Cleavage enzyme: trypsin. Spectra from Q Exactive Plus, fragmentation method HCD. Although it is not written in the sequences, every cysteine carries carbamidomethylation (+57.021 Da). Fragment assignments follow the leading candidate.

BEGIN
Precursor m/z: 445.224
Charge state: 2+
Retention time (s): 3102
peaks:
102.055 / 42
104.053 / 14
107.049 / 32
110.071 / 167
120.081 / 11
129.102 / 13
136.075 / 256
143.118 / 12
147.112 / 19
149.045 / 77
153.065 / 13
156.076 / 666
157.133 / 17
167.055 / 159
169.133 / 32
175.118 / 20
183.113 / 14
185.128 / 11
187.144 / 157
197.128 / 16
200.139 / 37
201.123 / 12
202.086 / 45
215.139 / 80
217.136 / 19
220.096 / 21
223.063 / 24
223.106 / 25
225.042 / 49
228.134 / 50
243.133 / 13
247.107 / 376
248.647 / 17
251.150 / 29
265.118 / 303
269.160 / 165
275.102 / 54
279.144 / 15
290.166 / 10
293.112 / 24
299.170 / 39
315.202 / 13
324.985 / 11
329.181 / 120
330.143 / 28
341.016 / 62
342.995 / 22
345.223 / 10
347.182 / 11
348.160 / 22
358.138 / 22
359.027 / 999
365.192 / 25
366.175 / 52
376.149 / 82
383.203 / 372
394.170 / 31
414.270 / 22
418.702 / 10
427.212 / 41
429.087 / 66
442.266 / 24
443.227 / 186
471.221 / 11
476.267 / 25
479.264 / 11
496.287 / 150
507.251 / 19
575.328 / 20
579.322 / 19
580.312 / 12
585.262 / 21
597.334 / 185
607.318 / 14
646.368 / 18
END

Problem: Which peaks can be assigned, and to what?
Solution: [(156.076, "y1 +H"), (269.160, "y2 +L"), (383.203, "y3 +N"), (496.287, "y4 +I"), (248.647, "y4++"), (597.334, "y5 +T"), (299.170, "y5++"), (293.112, "b2 +EY"), (251.150, "y2-H2O"), (365.192, "y3-H2O"), (366.175, "y3-NH3"), (479.264, "y4-NH3"), (579.322, "y5-H2O"), (580.312, "y5-NH3"), (290.166, "y5-H2O++"), (275.102, "b2-H2O"), (376.149, "b3-H2O"), (102.055, "a1"), (265.118, "a2"), (187.144, "int TI-CO"), (197.128, "int TI-H2O"), (200.139, "int IN-CO"), (215.139, "int TI"), (228.134, "int IN"), (329.181, "int TIN"), (442.266, "int TINL"), (110.071, "imm(H)"), (136.075, "imm(Y)")]

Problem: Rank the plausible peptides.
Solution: EYTINLH
Probability: 0.98